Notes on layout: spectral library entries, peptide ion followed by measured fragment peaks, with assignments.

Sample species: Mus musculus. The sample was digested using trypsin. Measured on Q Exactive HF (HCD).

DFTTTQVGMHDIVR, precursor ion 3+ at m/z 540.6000
1. m/z=120.0810 height=86 assignment=F immonium
2. m/z=129.1024 height=36
3. m/z=130.0651 height=12
4. m/z=130.0865 height=18
5. m/z=131.1178 height=9
6. m/z=136.0758 height=100
7. m/z=143.1180 height=17
8. m/z=147.1127 height=15
9. m/z=157.0971 height=8
10. m/z=157.1334 height=20
11. m/z=159.0914 height=15
12. m/z=171.1127 height=10
13. m/z=173.1284 height=7
14. m/z=175.0871 height=15
15. m/z=175.1195 height=48 assignment=y1
16. m/z=183.1129 height=7
17. m/z=185.0921 height=10
18. m/z=185.1285 height=9
19. m/z=187.1074 height=10
20. m/z=199.1079 height=14
21. m/z=201.1234 height=33
22. m/z=203.1023 height=8
23. m/z=208.6523 height=12
24. m/z=225.1229 height=9
25. m/z=226.1183 height=10
26. m/z=227.1026 height=8
27. m/z=229.1184 height=11
28. m/z=230.1134 height=15
29. m/z=235.1075 height=93 assignment=a2
30. m/z=242.1496 height=16
31. m/z=244.1659 height=14
32. m/z=249.0978 height=11
33. m/z=263.1012 height=13 assignment=b2
34. m/z=267.1087 height=10
35. m/z=276.1342 height=7
36. m/z=283.1432 height=14
37. m/z=285.1351 height=7
38. m/z=303.2133 height=12
39. m/z=320.1817 height=11 assignment=y5 2+
40. m/z=369.1631 height=8
41. m/z=387.2712 height=12 assignment=y3
42. m/z=402.2332 height=8
43. m/z=416.2981 height=20
44. m/z=420.2706 height=11
45. m/z=451.2299 height=8
46. m/z=454.7293 height=16
47. m/z=502.2971 height=11 assignment=y4
48. m/z=519.2648 height=8 assignment=y9-NH3 2+
49. m/z=531.3259 height=37
50. m/z=551.2930 height=8
51. m/z=598.2954 height=7
52. m/z=613.3406 height=14
53. m/z=639.3564 height=11 assignment=y5
54. m/z=682.3512 height=10
55. m/z=694.3883 height=24
56. m/z=726.4255 height=10
57. m/z=768.3987 height=8
58. m/z=794.4172 height=13
59. m/z=811.3952 height=8
60. m/z=814.3709 height=17
61. m/z=827.4182 height=38 assignment=y7
62. m/z=839.5362 height=26
63. m/z=926.4863 height=18 assignment=y8
64. m/z=1023.5475 height=7
Confidence: confident, 99%

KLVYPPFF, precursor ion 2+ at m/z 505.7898
1. m/z=120.0811 height=100 assignment=F immonium
2. m/z=126.0551 height=2
3. m/z=129.1025 height=6
4. m/z=130.0502 height=3
5. m/z=136.0759 height=16 assignment=Y immonium
6. m/z=143.1184 height=2
7. m/z=147.0768 height=2
8. m/z=149.0455 height=4
9. m/z=165.0553 height=4
10. m/z=166.0865 height=36 assignment=y1
11. m/z=167.0557 height=2
12. m/z=175.1194 height=2
13. m/z=181.1336 height=6
14. m/z=182.0811 height=3
15. m/z=183.1499 height=3
16. m/z=195.1137 height=3 assignment=int PP
17. m/z=197.1658 height=2
18. m/z=199.1808 height=4
19. m/z=201.1240 height=2
20. m/z=211.1453 height=2
21. m/z=217.1337 height=11 assignment=int PF-CO
22. m/z=224.1766 height=2 assignment=b2-H2O
23. m/z=227.1757 height=3
24. m/z=228.1357 height=2
25. m/z=233.1295 height=3 assignment=int YP-CO
26. m/z=233.1647 height=3
27. m/z=242.1875 height=2 assignment=b2
28. m/z=244.0937 height=2
29. m/z=245.1289 height=8 assignment=int PF
30. m/z=247.1443 height=9
31. m/z=261.1239 height=3 assignment=int YP
32. m/z=261.1602 height=2
33. m/z=263.1402 height=2 assignment=int VY
34. m/z=279.1715 height=2
35. m/z=299.0626 height=2
36. m/z=301.0605 height=2
37. m/z=301.1892 height=3 assignment=b5 2+
38. m/z=311.2447 height=2
39. m/z=313.1549 height=6 assignment=y2
40. m/z=323.2442 height=5 assignment=b3-H2O
41. m/z=341.2549 height=6 assignment=b3
42. m/z=342.1805 height=5 assignment=int PPF
43. m/z=357.1797 height=2
44. m/z=360.1900 height=3 assignment=int VYP
45. m/z=387.1644 height=2
46. m/z=400.9841 height=4
47. m/z=405.2485 height=3
48. m/z=410.2088 height=7 assignment=y3
49. m/z=418.9948 height=8
50. m/z=425.2549 height=7
51. m/z=438.3109 height=2
52. m/z=443.2207 height=2
53. m/z=476.3219 height=3
54. m/z=486.3058 height=4 assignment=b4-H2O
55. m/z=487.3003 height=2
56. m/z=500.2513 height=2
57. m/z=555.3695 height=2
58. m/z=573.3743 height=3 assignment=a5
59. m/z=583.3626 height=3 assignment=b5-H2O
60. m/z=601.3710 height=18 assignment=b5
61. m/z=606.3670 height=2
62. m/z=682.4337 height=2
63. m/z=817.4974 height=4 assignment=a7
64. m/z=845.4866 height=4 assignment=b7
Confidence: probable, 95%

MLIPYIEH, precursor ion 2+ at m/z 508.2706
1. m/z=120.0811 height=100
2. m/z=129.0655 height=3
3. m/z=129.1022 height=8
4. m/z=130.0653 height=4
5. m/z=131.0813 height=4
6. m/z=136.0760 height=10 assignment=Y immonium
7. m/z=143.1173 height=5
8. m/z=156.0769 height=24 assignment=y1
9. m/z=157.1334 height=3
10. m/z=159.0766 height=11
11. m/z=159.0917 height=7
12. m/z=171.1134 height=13
13. m/z=172.1160 height=21
14. m/z=173.1291 height=5
15. m/z=175.1192 height=17
16. m/z=183.1495 height=6
17. m/z=187.0708 height=3
18. m/z=187.1439 height=4
19. m/z=190.0977 height=4
20. m/z=199.1806 height=4
21. m/z=201.1235 height=12
22. m/z=211.1437 height=7
23. m/z=213.0860 height=4
24. m/z=217.0809 height=6
25. m/z=217.1369 height=82 assignment=a2
26. m/z=223.1077 height=37
27. m/z=228.1346 height=7
28. m/z=229.1183 height=10
29. m/z=233.1289 height=14
30. m/z=233.1648 height=8
31. m/z=235.1063 height=14
32. m/z=239.1754 height=6
33. m/z=245.1321 height=36 assignment=b2
34. m/z=249.0985 height=9
35. m/z=261.1234 height=23
36. m/z=261.1612 height=5
37. m/z=262.1621 height=5
38. m/z=263.1029 height=9
39. m/z=267.1080 height=14 assignment=y2-H2O
40. m/z=274.1630 height=3
41. m/z=279.1701 height=6
42. m/z=284.1967 height=9
43. m/z=285.1190 height=10 assignment=y2
44. m/z=285.1999 height=16
45. m/z=303.1735 height=10
46. m/z=305.1608 height=6
47. m/z=319.1854 height=6
48. m/z=329.6615 height=6 assignment=y5 2+
49. m/z=348.1915 height=9
50. m/z=374.2092 height=12 assignment=int IPY
51. m/z=398.2027 height=7 assignment=y3
52. m/z=428.2232 height=6
53. m/z=503.2501 height=11 assignment=int PYIE
54. m/z=520.2531 height=7
55. m/z=522.3038 height=15
56. m/z=561.2719 height=5 assignment=y4
57. m/z=633.3366 height=5
58. m/z=635.3889 height=7
59. m/z=636.3906 height=12
60. m/z=643.2778 height=6
61. m/z=658.3201 height=15 assignment=y5
62. m/z=771.3343 height=5
63. m/z=772.3400 height=8
64. m/z=857.4348 height=4
Confidence: probable, 90%

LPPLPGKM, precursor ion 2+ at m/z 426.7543
1. m/z=120.0810 height=42
2. m/z=127.0867 height=8
3. m/z=129.0657 height=4
4. m/z=129.1024 height=65
5. m/z=130.0498 height=4
6. m/z=130.0864 height=12
7. m/z=133.0318 height=5
8. m/z=136.0758 height=20
9. m/z=141.1024 height=5
10. m/z=143.1180 height=64
11. m/z=147.1129 height=16
12. m/z=150.0582 height=11 assignment=y1
13. m/z=155.0816 height=9
14. m/z=156.0764 height=7
15. m/z=157.1333 height=4
16. m/z=159.0916 height=4
17. m/z=166.0864 height=4
18. m/z=169.0973 height=7
19. m/z=169.1337 height=6
20. m/z=171.0763 height=4
21. m/z=171.1128 height=13
22. m/z=173.1285 height=4
23. m/z=175.1191 height=16
24. m/z=183.1494 height=56 assignment=a2
25. m/z=186.1237 height=14
26. m/z=189.0871 height=4
27. m/z=199.1805 height=14
28. m/z=201.1236 height=6
29. m/z=211.1442 height=29 assignment=b2
30. m/z=217.0815 height=6
31. m/z=217.1346 height=8
32. m/z=227.1765 height=4
33. m/z=230.1503 height=4
34. m/z=242.1497 height=5
35. m/z=248.1608 height=12
36. m/z=267.1097 height=4
37. m/z=278.1537 height=12 assignment=y2
38. m/z=283.1763 height=50 assignment=int PGK
39. m/z=286.1218 height=4
40. m/z=301.1859 height=4
41. m/z=304.6911 height=5
42. m/z=308.1961 height=9 assignment=b3
43. m/z=321.6858 height=7 assignment=y6 2+
44. m/z=335.1740 height=8 assignment=y3
45. m/z=367.2706 height=9
46. m/z=370.2121 height=33 assignment=y7 2+
47. m/z=377.2522 height=6
48. m/z=409.2198 height=7
49. m/z=409.2922 height=49
50. m/z=414.2162 height=4 assignment=y4-H2O
51. m/z=432.2275 height=100 assignment=y4
52. m/z=462.2703 height=8 assignment=int PPLPG
53. m/z=472.3231 height=7
54. m/z=492.2824 height=8
55. m/z=522.3032 height=9
56. m/z=545.3097 height=7 assignment=y5
57. m/z=549.3026 height=18
58. m/z=585.4061 height=8
59. m/z=590.3674 height=7 assignment=int PPLPGK
60. m/z=635.3909 height=7
61. m/z=642.3636 height=25 assignment=y6
62. m/z=656.4475 height=10
63. m/z=680.3430 height=15
64. m/z=739.4212 height=7 assignment=y7
Confidence: confident, 99%